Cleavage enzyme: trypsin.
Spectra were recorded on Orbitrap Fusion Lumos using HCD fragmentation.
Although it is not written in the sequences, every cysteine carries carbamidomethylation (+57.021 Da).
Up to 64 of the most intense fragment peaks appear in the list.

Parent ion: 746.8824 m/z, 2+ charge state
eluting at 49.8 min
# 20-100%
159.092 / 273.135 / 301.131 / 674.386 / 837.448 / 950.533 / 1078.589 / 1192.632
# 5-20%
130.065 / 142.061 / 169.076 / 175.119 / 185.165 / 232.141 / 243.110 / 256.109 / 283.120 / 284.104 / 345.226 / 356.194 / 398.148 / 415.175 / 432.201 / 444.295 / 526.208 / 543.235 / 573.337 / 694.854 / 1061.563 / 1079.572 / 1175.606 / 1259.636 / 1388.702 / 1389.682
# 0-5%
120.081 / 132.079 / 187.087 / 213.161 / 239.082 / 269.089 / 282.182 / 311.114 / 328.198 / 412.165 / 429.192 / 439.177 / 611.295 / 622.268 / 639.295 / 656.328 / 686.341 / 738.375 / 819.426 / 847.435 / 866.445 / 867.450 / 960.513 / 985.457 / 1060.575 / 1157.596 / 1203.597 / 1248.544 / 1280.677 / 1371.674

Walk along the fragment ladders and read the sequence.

At charge 2+, a precursor m/z of 746.8824 gives a neutral mass of 1491.750 Da.

The y series is read from the C-terminus and starts from water plus a proton (19.018):
y1 175.119: +156.101 = R
y2 232.141: +57.022 = G
y3 345.226: +113.085 = L/I
y4 444.295: +99.069 = V
y5 573.337: +129.042 = E
y6 674.386: +101.049 = T
y7 837.448: +163.062 = Y
y8 950.533: +113.085 = L/I
y9 1078.589: +128.056 = Q
y10 1192.632: +114.043 = N
Mass difference, last y ion to MH+: 300.13 = a mass that would fit H + Y, or N + W

b ions in order from the N-terminus, measured from a proton (1.007):
b2 301.131: +300.124 = a mass that would fit H + Y, or N + W
b3 415.175: +114.044 = N
b4 543.235: +128.060 = Q

What the steps support is [300.124]NQLYTEVLGR; they leave the rest open. L = Leu or Ile.

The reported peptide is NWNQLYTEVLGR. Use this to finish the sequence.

NW weighs 300.122, for the gap of 300.124.
Total: 1491.747 Da calculated, 1491.750 Da from the precursor.

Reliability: secure
Assigned peaks: 159.092 imm. W; 175.119 y1; 185.165 VL-CO internal; 213.161 VL internal; 232.141 y2; 243.110 NQ internal; 273.135 a2; 283.120 b2-H2O; 284.104 b2-NH3; 301.131 b2; 328.198 y3-NH3; 345.226 y3; 356.194 NQL internal; 398.148 b3-NH3; 415.175 b3; 429.192 WNQ internal; 444.295 y4; 526.208 b4-NH3; 543.235 b4; 573.337 y5; 639.295 b5-NH3; 674.386 y6; 738.375 precursor-NH3 2+; 837.448 y7; 950.533 y8; 1060.575 y9-H2O; 1061.563 y9-NH3; 1078.589 y9; 1175.606 y10-NH3; 1192.632 y10